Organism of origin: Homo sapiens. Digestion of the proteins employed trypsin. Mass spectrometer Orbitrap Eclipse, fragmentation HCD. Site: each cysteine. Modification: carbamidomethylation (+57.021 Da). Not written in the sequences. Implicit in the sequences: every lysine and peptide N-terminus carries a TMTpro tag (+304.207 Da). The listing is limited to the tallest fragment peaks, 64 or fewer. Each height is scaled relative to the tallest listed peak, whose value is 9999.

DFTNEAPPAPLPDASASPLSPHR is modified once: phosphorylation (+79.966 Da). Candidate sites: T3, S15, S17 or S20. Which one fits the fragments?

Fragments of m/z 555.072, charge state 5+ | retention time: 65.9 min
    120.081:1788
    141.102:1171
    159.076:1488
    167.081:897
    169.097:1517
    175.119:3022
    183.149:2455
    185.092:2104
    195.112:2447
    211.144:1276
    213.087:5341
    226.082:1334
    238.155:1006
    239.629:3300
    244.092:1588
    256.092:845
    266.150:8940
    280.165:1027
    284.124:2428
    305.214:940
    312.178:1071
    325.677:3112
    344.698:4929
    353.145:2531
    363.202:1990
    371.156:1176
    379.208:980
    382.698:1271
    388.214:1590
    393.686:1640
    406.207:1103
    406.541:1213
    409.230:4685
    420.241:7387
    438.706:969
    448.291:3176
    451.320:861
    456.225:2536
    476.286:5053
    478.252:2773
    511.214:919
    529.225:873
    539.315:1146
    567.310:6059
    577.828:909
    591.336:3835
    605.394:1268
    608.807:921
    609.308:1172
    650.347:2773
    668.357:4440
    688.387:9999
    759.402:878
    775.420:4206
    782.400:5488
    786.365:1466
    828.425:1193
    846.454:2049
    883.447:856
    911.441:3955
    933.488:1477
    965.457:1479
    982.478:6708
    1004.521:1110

With the modification on S20 there is a fit to y6^2+ at 393.686 and y6 at 786.365; with it on S17 there is not. Compatible with y6^2+ at 393.686 and y6 at 786.365: S20. Not compatible: S15. The ion evidence from b3 at 668.357, b4 at 782.400 and b6 at 982.478 matches a modified S20 and not a modification on T3. The location is S20: DFTNEAPPAPLPDASASPLS(+79.97)PHR.

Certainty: very high, 99%
Assignments: 120.08 F immonium, 141.10 int. AP-CO, 159.08 int. AS, 167.08 int. SP-H2O, 169.10 int. AP, 175.12 y1, 183.15 int. PL-CO, 185.09 int. SP, 195.11 int. PP, 211.14 int. PL, 213.09 int. PD, 226.08 int. NE-H2O, 239.63 y4-H3PO4^2+, 244.09 int. NE, 266.15 int. APP, 284.12 int. PDA, 305.21 whole tag, 312.18 y2, 344.70 y6-H3PO4^2+, 363.20 int. PPAP, 371.16 int. PDAS, 388.21 y7-H3PO4^2+, 393.69 y6^2+, 409.23 y3, 420.24 b1, 476.29 int. PPAPL, 478.25 y4-H3PO4, 529.23 int. PDASAS, 539.32 a2, 567.31 b2, 591.34 y5-H3PO4, 608.81 y12-H3PO4^2+, 609.31 y12-H3PO4^2+ isotope, 650.35 b3-H2O, 668.36 b3, 688.39 y6-H3PO4, 775.42 y7-H3PO4, 782.40 b4, 786.37 y6, 846.45 y8-H3PO4, 883.45 a5, 911.44 b5, 933.49 y9-H3PO4, 965.46 b6-NH3, 982.48 b6, 1004.52 y10-H3PO4